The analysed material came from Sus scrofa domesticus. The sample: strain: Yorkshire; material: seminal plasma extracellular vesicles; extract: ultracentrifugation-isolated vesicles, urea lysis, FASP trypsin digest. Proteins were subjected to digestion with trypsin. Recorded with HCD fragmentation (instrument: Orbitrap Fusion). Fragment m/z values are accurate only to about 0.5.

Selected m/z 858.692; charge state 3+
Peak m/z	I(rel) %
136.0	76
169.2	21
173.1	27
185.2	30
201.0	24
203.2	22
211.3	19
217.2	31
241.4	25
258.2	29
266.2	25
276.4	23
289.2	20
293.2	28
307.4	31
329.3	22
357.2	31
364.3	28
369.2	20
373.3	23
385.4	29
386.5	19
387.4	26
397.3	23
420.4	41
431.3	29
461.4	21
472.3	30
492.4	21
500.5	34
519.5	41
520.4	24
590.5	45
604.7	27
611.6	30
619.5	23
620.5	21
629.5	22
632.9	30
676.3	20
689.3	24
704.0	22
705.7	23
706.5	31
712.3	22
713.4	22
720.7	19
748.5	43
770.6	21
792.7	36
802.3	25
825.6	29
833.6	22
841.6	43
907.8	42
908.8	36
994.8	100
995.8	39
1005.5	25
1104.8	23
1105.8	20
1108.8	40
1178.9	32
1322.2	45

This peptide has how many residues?
23 amino acid residues.

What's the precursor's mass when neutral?
Using (m/z − 1.00728) × 3, the mass is 2573.054 Da.

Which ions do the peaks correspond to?
y2+ (307.4), y3+ (420.4), y4+ (519.5), y5+ (590.5), y6+ (705.7), y7+ (792.7), y8+ (907.8), y9+ (994.8), y11+ (1178.9), b2+ (173.1), b4+ (431.3), b7+ (748.5), b9+ (1005.5), b15-H2O++ (825.6), imm Y (136.0), y9+ 13C (995.8)

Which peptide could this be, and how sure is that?
GDEEDSDPC[Carbamidomethyl]VYEALSDSDAVLC[Carbamidomethyl]K (0.99)

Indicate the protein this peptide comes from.
Phosphatidylethanolamine binding protein 4 (PEBP4, A0A4X1VEI0), residues 110 to 132 (other genes whose proteins hold it: 1).

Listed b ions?
b2, b4, b7 and b9.

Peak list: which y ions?
y2, y3, y4, y5, y6, y7, y8, y9 and y11.